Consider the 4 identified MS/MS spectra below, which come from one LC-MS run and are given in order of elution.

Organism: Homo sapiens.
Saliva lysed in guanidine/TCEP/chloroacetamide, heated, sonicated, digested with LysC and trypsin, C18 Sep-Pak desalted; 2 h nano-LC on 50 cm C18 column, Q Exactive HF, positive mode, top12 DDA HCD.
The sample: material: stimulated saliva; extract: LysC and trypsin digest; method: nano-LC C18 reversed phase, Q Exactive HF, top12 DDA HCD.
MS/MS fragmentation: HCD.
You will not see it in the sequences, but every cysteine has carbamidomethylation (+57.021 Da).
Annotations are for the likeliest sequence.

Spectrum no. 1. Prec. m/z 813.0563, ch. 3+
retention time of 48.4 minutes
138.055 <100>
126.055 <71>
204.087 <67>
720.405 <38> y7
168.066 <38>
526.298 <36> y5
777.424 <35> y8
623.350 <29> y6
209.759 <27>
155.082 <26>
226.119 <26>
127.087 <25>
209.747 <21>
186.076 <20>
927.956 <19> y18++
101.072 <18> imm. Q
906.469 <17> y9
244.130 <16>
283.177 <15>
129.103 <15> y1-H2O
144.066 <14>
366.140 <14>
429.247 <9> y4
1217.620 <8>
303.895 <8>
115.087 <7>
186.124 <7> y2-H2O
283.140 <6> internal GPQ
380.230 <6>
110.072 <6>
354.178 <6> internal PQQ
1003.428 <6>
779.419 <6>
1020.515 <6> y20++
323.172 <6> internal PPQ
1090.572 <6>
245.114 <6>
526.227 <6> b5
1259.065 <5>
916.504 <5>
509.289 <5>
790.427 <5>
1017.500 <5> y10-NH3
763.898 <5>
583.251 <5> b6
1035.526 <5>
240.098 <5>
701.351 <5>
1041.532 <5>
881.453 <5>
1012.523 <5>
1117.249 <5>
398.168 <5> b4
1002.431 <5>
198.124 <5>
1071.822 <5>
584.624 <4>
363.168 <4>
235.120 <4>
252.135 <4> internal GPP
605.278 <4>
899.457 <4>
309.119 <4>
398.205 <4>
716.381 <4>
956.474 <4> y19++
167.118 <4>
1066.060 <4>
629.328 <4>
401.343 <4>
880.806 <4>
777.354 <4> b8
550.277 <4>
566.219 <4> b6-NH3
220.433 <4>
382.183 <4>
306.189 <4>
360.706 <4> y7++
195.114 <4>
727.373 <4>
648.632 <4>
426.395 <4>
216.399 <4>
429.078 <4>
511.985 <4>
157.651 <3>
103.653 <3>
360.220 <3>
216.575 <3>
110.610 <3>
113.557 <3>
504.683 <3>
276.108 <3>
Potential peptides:
1) DGPQQGPPQQGGQQQQ[+0.9840]GPPPPQGK (0.90)
Chemical formula: C102H157N33O37
Calculated mass: 2436.1418 Da
Bond coverage: 10 of 23
Taxon: Homo sapiens

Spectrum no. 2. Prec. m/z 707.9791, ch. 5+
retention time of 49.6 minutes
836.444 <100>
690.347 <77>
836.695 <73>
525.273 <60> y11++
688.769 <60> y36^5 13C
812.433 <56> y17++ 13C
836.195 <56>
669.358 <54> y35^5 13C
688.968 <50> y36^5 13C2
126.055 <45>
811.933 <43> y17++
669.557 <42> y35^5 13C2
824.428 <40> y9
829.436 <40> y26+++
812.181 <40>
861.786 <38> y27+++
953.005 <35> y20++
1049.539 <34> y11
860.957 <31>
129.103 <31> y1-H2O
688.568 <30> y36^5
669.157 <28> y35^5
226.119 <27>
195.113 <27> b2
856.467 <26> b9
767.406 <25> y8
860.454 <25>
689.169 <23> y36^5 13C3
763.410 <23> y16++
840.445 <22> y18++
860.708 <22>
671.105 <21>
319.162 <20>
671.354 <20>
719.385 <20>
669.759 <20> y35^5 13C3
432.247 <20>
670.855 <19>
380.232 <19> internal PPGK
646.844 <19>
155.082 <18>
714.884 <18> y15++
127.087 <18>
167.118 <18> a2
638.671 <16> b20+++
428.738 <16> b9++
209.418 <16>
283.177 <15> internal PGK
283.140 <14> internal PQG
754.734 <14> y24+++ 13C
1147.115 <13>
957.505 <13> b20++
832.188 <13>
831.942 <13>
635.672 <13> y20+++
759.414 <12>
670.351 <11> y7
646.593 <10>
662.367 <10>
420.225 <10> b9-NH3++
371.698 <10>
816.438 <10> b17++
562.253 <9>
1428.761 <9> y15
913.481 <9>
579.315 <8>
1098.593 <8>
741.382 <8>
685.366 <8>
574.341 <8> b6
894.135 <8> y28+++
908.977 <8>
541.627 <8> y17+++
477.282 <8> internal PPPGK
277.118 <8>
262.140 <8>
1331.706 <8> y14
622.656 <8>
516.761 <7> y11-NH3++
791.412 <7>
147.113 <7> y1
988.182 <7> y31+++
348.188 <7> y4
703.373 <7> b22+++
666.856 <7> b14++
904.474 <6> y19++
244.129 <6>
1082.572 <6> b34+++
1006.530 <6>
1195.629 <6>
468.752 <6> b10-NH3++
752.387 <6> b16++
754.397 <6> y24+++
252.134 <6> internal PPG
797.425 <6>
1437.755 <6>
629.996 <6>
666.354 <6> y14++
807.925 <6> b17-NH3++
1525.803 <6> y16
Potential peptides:
1) PPPPGKPQGPPPQGGNKPQGPPPPGKPQGPPPQGGSK (0.99)
Chemical formula: C159H247N47O45
Calculated mass: 3534.8484 Da
Bond coverage: 23 of 36
Taxon: Homo sapiens

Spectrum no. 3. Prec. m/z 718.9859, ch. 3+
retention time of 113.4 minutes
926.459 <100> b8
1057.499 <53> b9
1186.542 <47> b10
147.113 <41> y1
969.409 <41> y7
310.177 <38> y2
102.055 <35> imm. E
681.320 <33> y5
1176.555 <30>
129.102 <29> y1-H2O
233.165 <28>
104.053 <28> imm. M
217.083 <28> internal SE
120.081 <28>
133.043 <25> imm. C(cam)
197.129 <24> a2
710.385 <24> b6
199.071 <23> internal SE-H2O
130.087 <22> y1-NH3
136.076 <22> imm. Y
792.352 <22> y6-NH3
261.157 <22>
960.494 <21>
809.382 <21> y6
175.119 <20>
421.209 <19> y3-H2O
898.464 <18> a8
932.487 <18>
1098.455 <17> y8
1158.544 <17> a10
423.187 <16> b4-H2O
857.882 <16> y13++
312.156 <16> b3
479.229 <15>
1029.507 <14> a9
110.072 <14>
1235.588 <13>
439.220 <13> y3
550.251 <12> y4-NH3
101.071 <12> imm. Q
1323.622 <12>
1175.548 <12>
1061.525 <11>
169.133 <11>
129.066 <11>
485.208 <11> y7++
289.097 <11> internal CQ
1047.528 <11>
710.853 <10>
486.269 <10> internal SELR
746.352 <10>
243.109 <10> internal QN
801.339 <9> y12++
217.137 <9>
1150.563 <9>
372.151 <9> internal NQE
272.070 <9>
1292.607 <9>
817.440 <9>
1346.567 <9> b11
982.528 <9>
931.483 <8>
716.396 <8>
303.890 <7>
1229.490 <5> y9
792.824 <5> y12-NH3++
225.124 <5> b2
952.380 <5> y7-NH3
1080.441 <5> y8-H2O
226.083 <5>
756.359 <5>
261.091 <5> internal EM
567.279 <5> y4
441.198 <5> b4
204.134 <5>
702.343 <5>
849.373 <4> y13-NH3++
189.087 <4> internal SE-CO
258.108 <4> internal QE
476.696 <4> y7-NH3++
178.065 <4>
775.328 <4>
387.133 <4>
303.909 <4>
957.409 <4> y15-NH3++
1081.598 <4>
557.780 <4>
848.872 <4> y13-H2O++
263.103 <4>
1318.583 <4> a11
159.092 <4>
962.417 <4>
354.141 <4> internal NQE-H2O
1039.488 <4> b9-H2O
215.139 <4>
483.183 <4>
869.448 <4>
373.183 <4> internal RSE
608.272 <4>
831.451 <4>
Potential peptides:
1) [-17.0265]-QLSELRSEMECQNQEYK (0.99)
Chemical formula: C88H139N25O34S2
Calculated mass: 2153.9358 Da
Bond coverage: 14 of 16
Taxon: Homo sapiens

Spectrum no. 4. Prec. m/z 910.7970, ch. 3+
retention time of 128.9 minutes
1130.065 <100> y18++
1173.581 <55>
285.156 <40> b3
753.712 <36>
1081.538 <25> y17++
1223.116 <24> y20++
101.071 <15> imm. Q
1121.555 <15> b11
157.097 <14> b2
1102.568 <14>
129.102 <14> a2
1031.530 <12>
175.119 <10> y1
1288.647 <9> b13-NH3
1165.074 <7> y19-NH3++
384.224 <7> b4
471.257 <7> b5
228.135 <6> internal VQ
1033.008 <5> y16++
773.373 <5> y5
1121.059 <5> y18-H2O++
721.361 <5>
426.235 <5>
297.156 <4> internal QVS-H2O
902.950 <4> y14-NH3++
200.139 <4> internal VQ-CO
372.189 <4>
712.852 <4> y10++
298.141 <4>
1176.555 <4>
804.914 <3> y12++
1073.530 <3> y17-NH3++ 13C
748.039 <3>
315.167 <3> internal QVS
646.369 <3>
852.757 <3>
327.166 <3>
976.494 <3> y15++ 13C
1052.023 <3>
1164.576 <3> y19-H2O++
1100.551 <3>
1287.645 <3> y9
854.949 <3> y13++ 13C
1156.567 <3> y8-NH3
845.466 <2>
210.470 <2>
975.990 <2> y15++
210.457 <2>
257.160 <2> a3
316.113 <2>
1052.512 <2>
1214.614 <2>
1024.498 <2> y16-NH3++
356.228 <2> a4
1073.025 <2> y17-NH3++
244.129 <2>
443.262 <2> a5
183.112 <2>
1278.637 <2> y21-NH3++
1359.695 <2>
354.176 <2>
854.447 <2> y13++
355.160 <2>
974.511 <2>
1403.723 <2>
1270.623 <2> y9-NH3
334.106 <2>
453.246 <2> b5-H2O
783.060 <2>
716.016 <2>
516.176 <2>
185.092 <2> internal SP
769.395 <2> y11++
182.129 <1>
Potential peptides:
1) GVQVSPPNENVAIHNPFRPWWER isolated at M+1 (0.90)
Chemical formula: C125H181N37O33
Calculated mass: 2728.3623 Da
Bond coverage: 14 of 22